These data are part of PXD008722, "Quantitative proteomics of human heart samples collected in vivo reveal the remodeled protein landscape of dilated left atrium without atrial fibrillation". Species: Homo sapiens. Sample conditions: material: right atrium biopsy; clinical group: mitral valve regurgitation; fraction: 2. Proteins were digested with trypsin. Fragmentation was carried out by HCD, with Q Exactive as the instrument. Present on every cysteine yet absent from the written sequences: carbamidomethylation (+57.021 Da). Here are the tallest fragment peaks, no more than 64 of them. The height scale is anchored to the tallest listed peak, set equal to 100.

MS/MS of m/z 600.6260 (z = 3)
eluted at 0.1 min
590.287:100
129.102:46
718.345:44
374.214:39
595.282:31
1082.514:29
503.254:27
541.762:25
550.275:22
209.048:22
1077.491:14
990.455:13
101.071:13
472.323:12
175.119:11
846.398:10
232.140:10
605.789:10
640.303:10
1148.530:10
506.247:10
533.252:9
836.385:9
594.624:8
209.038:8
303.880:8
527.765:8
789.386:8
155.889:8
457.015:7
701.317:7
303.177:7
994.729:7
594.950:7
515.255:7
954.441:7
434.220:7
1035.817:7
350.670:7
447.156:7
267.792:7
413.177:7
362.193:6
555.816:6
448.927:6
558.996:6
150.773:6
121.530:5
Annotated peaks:
* 175.119 = y1
* 232.140 = y2
* 303.177 = y3
* 374.214 = y4
* 503.254 = y5
* 590.287 = y6
* 718.345 = y7
* 789.386 = y8
* 846.398 = y9
* 990.455 = y11
* 1077.491 = y12
* 1148.530 = y13
* 836.385 = y17^2
* 362.193 = b6^2
* 434.220 = b8^2
* 506.247 = b10^2
* 1082.514 = b11
* 541.762 = b11^2
* 605.789 = b12^2
* 701.317 = y7-17
* 350.670 = y7-18^2
* 533.252 = b11-17^2
* 640.303 = b13-18^2
* 594.624 = precursor-18^3
* 594.950 = precursor-17^3
* 101.071 = imm Q
Peptide call: KEKEHASGSGAQSEAAGR
Probability: 99%
Mods: none
Error: +0.2 ppm
Share of listed intensity explained: 64%
Bonds covered: 14 of 17
Observed mass: 1798.856 Da
Order not fixed by the main ion series: E2-H5